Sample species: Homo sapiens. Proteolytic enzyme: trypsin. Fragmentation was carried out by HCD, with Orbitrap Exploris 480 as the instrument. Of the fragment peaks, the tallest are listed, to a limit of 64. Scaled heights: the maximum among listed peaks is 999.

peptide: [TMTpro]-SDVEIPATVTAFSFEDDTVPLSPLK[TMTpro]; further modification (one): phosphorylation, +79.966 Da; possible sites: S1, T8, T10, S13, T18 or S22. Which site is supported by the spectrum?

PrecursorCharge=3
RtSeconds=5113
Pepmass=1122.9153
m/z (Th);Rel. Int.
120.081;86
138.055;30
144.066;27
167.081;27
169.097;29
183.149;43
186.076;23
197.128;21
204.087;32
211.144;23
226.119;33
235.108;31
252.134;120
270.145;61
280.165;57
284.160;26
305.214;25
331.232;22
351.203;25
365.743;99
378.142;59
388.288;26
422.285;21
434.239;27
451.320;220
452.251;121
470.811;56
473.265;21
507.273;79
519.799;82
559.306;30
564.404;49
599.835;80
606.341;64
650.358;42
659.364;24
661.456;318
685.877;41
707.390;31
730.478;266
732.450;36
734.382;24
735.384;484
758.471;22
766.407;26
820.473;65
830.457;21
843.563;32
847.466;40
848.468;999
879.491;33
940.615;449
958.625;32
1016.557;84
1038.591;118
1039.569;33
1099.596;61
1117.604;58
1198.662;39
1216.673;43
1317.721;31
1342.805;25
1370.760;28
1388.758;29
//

site: S22 | peptide: [TMTpro]-SDVEIPATVTAFSFEDDTVPLS[Phospho]PLK[TMTpro]. Supporting ion data: y6²⁺ at 519.799 and y6 at 1038.591. Fit: S22, not T18. The modification must be on S22, not on S13, to fit y6²⁺ at 519.799 and y6 at 1038.591. y6²⁺ at 519.799, y6 at 1038.591 and b10 at 1317.721 can be matched with the modification on S22, but not with it on T10.

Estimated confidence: 99%
Assignments: 848.468 = b5, 735.384 = b4, 940.615 = y6-H3PO4, 661.456 = y3, 730.478 = y4-H3PO4, 451.320 = y1, 252.134 = int PAT-H2O, 1038.591 = y6, 365.743 = y4-H3PO4²⁺, 120.081 = immonium F, 1016.557 = b7, 519.799 = y6²⁺, 507.273 = b2, 820.473 = a5, 606.341 = b3, 1099.596 = b8-H2O, 270.145 = int PAT, 378.142 = int PLS[Phospho], 1117.604 = b8, 470.811 = y6-H3PO4²⁺, 564.404 = y2, 1216.673 = b9, 183.149 = int IP-CO, 1198.662 = b9-H2O, 843.563 = y5-H3PO4, 707.390 = a4, 235.108 = int FS, 1317.721 = b10, 1388.758 = b11, 169.097 = int PA, 305.214 = whole tag, 211.144 = int IP, 331.232 = y3²⁺, 422.285 = y5-H3PO4²⁺, 830.457 = b5-H2O, 197.128 = int VP